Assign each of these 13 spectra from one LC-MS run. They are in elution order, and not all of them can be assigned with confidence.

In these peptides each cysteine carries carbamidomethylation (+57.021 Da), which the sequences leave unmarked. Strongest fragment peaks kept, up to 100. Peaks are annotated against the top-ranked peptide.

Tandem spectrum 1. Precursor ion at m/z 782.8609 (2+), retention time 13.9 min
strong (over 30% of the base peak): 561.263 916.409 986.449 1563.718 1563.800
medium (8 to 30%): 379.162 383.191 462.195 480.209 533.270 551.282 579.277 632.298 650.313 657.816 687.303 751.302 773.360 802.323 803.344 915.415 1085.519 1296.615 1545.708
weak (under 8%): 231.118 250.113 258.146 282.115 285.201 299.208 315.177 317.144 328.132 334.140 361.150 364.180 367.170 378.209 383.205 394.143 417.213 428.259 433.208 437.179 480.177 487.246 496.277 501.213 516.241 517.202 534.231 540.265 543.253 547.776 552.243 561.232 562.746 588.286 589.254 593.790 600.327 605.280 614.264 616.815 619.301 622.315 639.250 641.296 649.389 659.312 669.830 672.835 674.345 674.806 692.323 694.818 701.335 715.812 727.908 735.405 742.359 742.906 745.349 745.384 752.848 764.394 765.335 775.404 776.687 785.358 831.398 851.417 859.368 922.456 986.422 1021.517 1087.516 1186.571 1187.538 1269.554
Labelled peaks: 540.265 [y4] | 687.303 [y5 +M(+15.99)] | 802.323 [y6 +D] | 915.415 [y7 +L] | 986.449 [y8 +A] | 1085.519 [y9 +V] | 1186.571 [y10 +T] | 593.790 [y10++] | 657.816 [y11++ +Q] | 701.335 [y12++ +S] | 379.162 [b3 +YSQ] | 480.209 [b4 +T] | 579.277 [b5 +V] | 650.313 [b6 +A] | 258.146 [y2-H2O] | 851.417 [y7-CH4SO] | 922.456 [y8-CH4SO] | 1021.517 [y9-CH4SO] | 1296.615 [y11-H2O] | 692.323 [y12-H2O++] | 361.150 [b3-H2O] | 462.195 [b4-H2O] | 561.263 [b5-H2O] | 632.298 [b6-H2O] | 745.384 [b7-H2O] | 551.282 [a5] | 622.315 [a6] | 317.144 [int SQT]
First choice: YSQTVALDM(+15.99)YTEK 0.99
Chemical formula: C68H105N15O25S
Matched intensity: 46%
Residues the ladder does not order: Y10-K13

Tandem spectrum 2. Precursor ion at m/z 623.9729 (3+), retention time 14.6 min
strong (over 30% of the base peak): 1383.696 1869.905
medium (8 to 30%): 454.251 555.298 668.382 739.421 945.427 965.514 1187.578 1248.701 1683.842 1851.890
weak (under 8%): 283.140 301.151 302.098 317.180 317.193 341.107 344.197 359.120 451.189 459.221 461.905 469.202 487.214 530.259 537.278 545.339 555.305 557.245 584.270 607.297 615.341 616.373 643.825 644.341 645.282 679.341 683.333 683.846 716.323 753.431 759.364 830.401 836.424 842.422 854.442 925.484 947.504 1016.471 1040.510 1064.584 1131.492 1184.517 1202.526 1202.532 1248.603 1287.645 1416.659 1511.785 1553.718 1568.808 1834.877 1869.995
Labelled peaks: 317.193 [y3 +AAR] | 454.251 [y4 +H] | 555.298 [y5 +T] | 668.382 [y6 +L] | 739.421 [y7 +A] | 854.442 [y8 +D] | 925.484 [y9 +A] | 1040.510 [y10 +D] | 1187.578 [y11 +F] | 643.825 [y12++ +V] | 1383.696 [y13 +P] | 1511.785 [y14 +K] | 1568.808 [y15 +G] | 1683.842 [y16 +D] | 842.422 [y16++] | 302.098 [b3 +GED] | 359.120 [b4 +G] | 487.214 [b5 +K] | 584.270 [b6 +P] | 683.333 [b7 +V] | 830.401 [b8 +F] | 945.427 [b9 +D] | 1016.471 [b10 +A] | 1131.492 [b11 +D] | 1202.532 [b12 +A] | 1416.659 [b14 +LT] | 1553.718 [b15 +H] | 683.846 [y13-NH3++] | 341.107 [b4-H2O] | 469.202 [b5-H2O] | 557.245 [b11-H2O++] | 1184.517 [b12-H2O] | 459.221 [a5] | 1869.905 [precursor] | 301.151 [int DGK] | 344.197 [int PVF] | 530.259 [int PVFDA] | 645.282 [int PVFDAD]
First choice: GEDGKPVFDADALTHAAR 0.99
Chemical formula: C80H124N24O28
Matched intensity: 82%
Residues the ladder does not order: G1-E2, A16-R18

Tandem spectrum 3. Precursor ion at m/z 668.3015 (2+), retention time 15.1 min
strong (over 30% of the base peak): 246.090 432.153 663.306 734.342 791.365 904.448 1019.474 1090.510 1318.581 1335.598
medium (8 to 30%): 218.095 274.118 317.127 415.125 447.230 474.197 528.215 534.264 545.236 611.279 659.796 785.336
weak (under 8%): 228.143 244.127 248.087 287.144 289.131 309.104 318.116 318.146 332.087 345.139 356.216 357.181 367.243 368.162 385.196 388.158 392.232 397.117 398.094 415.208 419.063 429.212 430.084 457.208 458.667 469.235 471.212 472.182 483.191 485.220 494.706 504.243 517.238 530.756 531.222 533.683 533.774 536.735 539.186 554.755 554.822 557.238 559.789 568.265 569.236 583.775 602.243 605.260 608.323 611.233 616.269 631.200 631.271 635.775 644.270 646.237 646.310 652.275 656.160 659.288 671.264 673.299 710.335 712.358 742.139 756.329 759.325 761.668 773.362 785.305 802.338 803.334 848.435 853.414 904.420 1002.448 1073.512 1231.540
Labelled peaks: 447.230 [y3 +WNK] | 534.264 [y4 +S] | 663.306 [y5 +E] | 734.342 [y6 +A] | 791.365 [y7 +G] | 904.448 [y8 +L] | 1019.474 [y9 +D] | 1090.510 [y10 +A] | 611.279 [y11++ +M] | 246.090 [b2 +NM] | 317.127 [b3 +A] | 432.153 [b4 +D] | 545.236 [b5 +L] | 673.299 [b7 +GA] | 802.338 [b8 +E] | 244.127 [y2-NH3] | 517.238 [y4-NH3] | 773.362 [y7-H2O] | 1002.448 [y9-NH3] | 415.125 [b4-NH3] | 528.215 [b5-NH3] | 785.305 [b8-NH3] | 218.095 [a2] | 289.131 [a3] | 1335.598 [precursor] | 274.118 [int SW] | 345.139 [int GAES] | 388.158 [int SWN] | 474.197 [int AESW]
First choice: NMADLGAESWNK 0.99
Chemical formula: C56H86N16O20S
Matched intensity: 67%
Residues the ladder does not order: W10-K12

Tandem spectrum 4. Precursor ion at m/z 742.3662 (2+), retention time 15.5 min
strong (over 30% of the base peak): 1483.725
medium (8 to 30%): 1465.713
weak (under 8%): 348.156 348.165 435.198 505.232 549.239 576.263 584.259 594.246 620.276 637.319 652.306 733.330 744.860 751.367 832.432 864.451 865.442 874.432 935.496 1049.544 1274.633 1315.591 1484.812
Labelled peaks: 505.232 [y5] | 652.306 [y6 +F] | 751.367 [y7 +V] | 864.451 [y8 +I] | 935.496 [y9 +A] | 1049.544 [y10 +N] | 637.319 [y12++ +HS] | 348.165 [b3 +(-17.03)-QVH] | 435.198 [b4 +S] | 549.239 [b5 +N] | 620.276 [b6 +A] | 832.432 [b8 +IV] | 1483.725 [precursor]
First choice: (-17.03)-QVHSNAIVFGGTDR 0.99
Chemical formula: C64H98N20O21
Matched intensity: 84%
Residues the ladder does not order: Q1-V2, G10-R14

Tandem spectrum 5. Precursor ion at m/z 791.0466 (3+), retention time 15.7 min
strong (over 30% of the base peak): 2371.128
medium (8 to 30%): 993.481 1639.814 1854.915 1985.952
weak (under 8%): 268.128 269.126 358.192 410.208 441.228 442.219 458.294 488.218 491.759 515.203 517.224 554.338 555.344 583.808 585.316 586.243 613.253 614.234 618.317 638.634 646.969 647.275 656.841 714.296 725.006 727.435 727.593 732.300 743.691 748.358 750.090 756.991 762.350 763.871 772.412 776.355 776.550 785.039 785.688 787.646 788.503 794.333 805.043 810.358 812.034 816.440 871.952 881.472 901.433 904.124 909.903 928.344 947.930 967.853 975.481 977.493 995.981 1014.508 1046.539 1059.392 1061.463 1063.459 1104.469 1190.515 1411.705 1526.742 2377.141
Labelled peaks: 554.338 [y5] | 881.472 [y8 +PET] | 491.759 [y9++ +T] | 583.808 [y11++ +PS] | 1411.705 [y14 +TGS] | 1526.742 [y15 +D] | 763.871 [y15++] | 1639.814 [y16 +L] | 1854.915 [y18 +NT] | 1985.952 [y19 +M] | 993.481 [y19++] | 748.358 [y21+++ +AW] | 517.224 [b5] | 732.300 [b7 +NT] | 1061.463 [b10 +LDT] | 618.317 [y12-H2O++] | 613.253 [b6-H2O] | 614.234 [b6-NH3] | 714.296 [b7-H2O] | 785.039 [precursor-H2O+++] | 2371.128 [precursor]
First choice: AGAWMNTLDTGSPSTPETPGKPR 0.90
Chemical formula: C101H159N29O35S
Matched intensity: 70%
Residues the ladder does not order: A1-G2, A3-W4, N6-T7, G11-S12, P13-S14, P16-T18, P19-R23

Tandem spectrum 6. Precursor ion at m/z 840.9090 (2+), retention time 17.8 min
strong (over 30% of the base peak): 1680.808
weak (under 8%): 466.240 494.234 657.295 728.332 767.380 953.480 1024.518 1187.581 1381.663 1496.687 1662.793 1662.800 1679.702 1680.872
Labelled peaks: 767.380 [y6] | 953.480 [y8 +SV] | 1024.518 [y9 +A] | 1187.581 [y10 +Y] | 1381.663 [y12 +GH] | 1496.687 [y13 +D] | 494.234 [b5] | 657.295 [b6 +Y] | 728.332 [b7 +A] | 466.240 [a5] | 1680.808 [precursor]
First choice: LADGHYASVTGFWTR 0.90
Chemical formula: C77H109N21O22
Matched intensity: 95%
Residues the ladder does not order: L1-A2, G4-H5, S8-V9, T10-R15

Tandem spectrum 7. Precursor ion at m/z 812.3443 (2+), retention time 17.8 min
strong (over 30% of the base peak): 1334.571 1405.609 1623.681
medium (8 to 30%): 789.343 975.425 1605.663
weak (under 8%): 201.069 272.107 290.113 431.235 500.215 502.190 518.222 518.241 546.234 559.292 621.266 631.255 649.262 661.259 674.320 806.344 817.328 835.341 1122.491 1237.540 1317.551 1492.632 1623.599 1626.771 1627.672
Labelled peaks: 431.235 [y4] | 559.292 [y5 +Q] | 674.320 [y6 +D] | 789.343 [y7 +D] | 975.425 [y8 +W] | 1122.491 [y9 +F] | 1334.571 [y11 +PD] | 1405.609 [y12 +A] | 1492.632 [y13 +S] | 290.113 [b3 +MSA] | 502.190 [b5 +PD] | 649.262 [b6 +F] | 835.341 [b7 +W] | 1317.551 [y11-NH3] | 201.069 [b2-H2O] | 272.107 [b3-H2O] | 631.255 [b6-H2O] | 817.328 [b7-H2O] | 621.266 [a6] | 1623.681 [precursor] | 546.234 [int PDFW] | 661.259 [int PDFWD]
First choice: MSAPDFWDDQNAAR 0.99
Chemical formula: C69H98N20O24S
Matched intensity: 93%
Residues the ladder does not order: P4-D5, N11-R14

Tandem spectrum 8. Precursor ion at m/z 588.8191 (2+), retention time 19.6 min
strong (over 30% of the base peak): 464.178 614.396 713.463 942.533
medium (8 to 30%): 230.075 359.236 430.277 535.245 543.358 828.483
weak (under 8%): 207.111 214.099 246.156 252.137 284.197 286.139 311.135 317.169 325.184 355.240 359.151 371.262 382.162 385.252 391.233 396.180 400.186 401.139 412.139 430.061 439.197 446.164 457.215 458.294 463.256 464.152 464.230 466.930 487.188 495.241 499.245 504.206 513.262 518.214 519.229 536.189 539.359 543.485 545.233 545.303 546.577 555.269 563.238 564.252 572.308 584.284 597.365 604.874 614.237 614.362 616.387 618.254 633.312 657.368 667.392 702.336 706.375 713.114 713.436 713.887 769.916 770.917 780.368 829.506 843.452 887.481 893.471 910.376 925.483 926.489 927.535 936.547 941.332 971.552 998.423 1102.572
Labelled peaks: 246.156 [y2 +AR] | 359.236 [y3 +L] | 430.277 [y4 +A] | 543.358 [y5 +L] | 614.396 [y6 +A] | 713.463 [y7 +V] | 828.483 [y8 +D] | 942.533 [y9 +N] | 545.303 [y10++ +F] | 464.178 [b4] | 563.238 [b5 +V] | 597.365 [y6-NH3] | 463.256 [y9-NH3++] | 446.164 [b4-H2O] | 545.233 [b5-H2O] | 207.111 [a2] | 535.245 [a5] | 230.075 [int ND] | 284.197 [int VAL] | 286.139 [int DVA]
First choice: SFNDVALALAR 0.99
Chemical formula: C52H85N15O16
Matched intensity: 70%
Residues the ladder does not order: A10-R11

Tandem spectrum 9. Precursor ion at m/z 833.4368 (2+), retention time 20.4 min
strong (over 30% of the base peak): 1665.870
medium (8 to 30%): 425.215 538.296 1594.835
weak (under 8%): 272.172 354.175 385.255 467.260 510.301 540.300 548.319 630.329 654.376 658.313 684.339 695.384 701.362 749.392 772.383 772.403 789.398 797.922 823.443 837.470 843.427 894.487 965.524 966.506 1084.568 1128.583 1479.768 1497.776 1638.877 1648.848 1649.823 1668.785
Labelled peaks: 272.172 [y2 +PR] | 385.255 [y3 +I] | 548.319 [y4 +Y] | 695.384 [y5 +F] | 823.443 [y6 +Q] | 894.487 [y7 +A] | 965.524 [y8 +A] | 1128.583 [y9 +Y] | 1497.776 [y12 +QQL] | 749.392 [y12++] | 1594.835 [y13 +P] | 797.922 [y13++] | 425.215 [b4] | 538.296 [b5 +L] | 701.362 [b6 +Y] | 772.403 [b7 +A] | 843.427 [b8 +A] | 789.398 [y13-NH3++] | 684.339 [b6-NH3] | 510.301 [a5] | 1665.870 [precursor] | 354.175 [int PQQ] | 467.260 [int PQQL] | 630.329 [int PQQLY]
First choice: APQQLYAAQFYIPR 0.99
Chemical formula: C79H116N20O20
Matched intensity: 88%
Residues the ladder does not order: P13-R14

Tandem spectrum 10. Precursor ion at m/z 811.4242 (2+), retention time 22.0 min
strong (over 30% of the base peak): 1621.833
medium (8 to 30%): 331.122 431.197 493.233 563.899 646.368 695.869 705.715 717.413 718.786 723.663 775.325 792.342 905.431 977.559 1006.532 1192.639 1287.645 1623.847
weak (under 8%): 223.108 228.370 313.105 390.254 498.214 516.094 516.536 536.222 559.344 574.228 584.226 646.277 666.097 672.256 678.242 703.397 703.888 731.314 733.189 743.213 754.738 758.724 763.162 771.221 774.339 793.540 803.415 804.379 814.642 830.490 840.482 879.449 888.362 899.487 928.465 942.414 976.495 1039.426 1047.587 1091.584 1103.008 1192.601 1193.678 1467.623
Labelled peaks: 559.344 [y5] | 646.368 [y6 +S] | 717.413 [y7 +A] | 830.490 [y8 +L] | 977.559 [y9 +F] | 1091.584 [y10 +N] | 1192.639 [y11 +T] | 703.397 [y13++ +NV] | 331.122 [b3 +TDN] | 792.342 [b7] | 905.431 [b8 +L] | 774.339 [b7-H2O] | 775.325 [b7-NH3] | 1621.833 [precursor]
First choice: TDNVTNFLASGIEIK 0.99
Chemical formula: C71H116N18O25
Matched intensity: 42%
Residues the ladder does not order: T1-D2, G11-K15

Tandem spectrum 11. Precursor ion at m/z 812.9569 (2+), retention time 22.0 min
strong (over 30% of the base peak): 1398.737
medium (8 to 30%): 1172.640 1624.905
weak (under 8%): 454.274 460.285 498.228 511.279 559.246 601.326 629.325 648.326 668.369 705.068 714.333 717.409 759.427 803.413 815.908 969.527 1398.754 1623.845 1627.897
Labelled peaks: 460.285 [y4] | 1172.640 [y10] | 1398.737 [y12 +PE] | 1624.905 [precursor]
First choice: IIPEPQM(+15.99)LINVVSR 0.60

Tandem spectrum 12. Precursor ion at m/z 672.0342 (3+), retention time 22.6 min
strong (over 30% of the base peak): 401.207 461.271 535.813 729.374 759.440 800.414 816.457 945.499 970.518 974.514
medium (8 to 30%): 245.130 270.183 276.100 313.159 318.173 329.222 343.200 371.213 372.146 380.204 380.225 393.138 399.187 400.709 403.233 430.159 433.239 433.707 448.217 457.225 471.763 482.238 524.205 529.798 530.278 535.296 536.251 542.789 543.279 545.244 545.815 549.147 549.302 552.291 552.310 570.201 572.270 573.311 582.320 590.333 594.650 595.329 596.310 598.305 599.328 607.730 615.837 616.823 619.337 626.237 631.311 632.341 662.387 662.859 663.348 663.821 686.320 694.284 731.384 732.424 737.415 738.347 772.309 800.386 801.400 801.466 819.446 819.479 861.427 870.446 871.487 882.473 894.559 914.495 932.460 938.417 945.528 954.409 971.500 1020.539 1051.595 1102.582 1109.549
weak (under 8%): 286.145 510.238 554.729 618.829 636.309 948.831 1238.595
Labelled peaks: 549.302 [y5] | 662.387 [y6 +L] | 759.440 [y7 +P] | 380.225 [y7++] | 816.457 [y8 +G] | 945.499 [y9 +E] | 545.244 [b5] | 729.374 [b7 +AL] | 800.414 [b8 +A] | 400.709 [b8++] | 970.518 [b10 +LG] | 535.296 [b11++ +V] | 329.222 [y3-H2O] | 371.213 [y7-H2O++] | 542.789 [y11-NH3++] | 599.328 [y12-NH3++]
First choice: KTAEDALALGVEGPLMASLK 0.90
Chemical formula: C88H152N22O29S
Matched intensity: 33%
Residues the ladder does not order: K1-D5, A6-L7, L9-G10, M16-K20

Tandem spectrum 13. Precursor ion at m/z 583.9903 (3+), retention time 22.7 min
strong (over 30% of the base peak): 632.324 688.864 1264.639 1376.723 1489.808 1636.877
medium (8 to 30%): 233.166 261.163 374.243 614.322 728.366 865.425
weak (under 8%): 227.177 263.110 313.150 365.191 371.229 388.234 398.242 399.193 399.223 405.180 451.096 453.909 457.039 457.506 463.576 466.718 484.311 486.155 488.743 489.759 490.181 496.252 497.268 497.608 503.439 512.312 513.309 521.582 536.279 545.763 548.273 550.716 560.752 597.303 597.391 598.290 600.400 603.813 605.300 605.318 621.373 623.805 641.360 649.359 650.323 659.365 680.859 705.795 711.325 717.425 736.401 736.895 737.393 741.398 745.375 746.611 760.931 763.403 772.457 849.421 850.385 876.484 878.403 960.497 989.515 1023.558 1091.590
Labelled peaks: 614.322 [y5] | 728.366 [y6 +N] | 865.425 [y7 +H] | 489.759 [y8++ +I] | 1091.590 [y9 +I] | 603.813 [y10++ +D] | 632.324 [y11++ +G] | 1376.723 [y12 +I] | 688.864 [y12++] | 1489.808 [y13 +L] | 1636.877 [y14 +F] | 374.243 [b3 +IFL] | 772.457 [b7] | 597.303 [y5-NH3] | 960.497 [y8-H2O] | 623.805 [y11-NH3++] | 736.401 [y13-H2O++] | 736.895 [y13-NH3++] | 641.360 [b6-H2O] | 233.166 [a2] | 227.177 [int LI] | 365.191 [int IHN] | 399.223 [int LIGD] | 737.393 [y13-NH3++ isotope]
First choice: IFLIGDIIHNPEVNR 0.99
Chemical formula: C80H128N22O22
Matched intensity: 72%
Residues the ladder does not order: P11-R15

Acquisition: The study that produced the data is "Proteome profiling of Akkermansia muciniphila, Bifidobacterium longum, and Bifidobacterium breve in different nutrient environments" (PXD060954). Sampled organism(s): Akkermansia muciniphila ATCC BAA-835. Experimental condition: strain: ATCC BAA-835; treatment: monoculture; medium: BHI base medium; material: cell pellet; time: 24 h. Digestion enzyme: trypsin. Measurements were performed with timsTOF Pro as the instrument.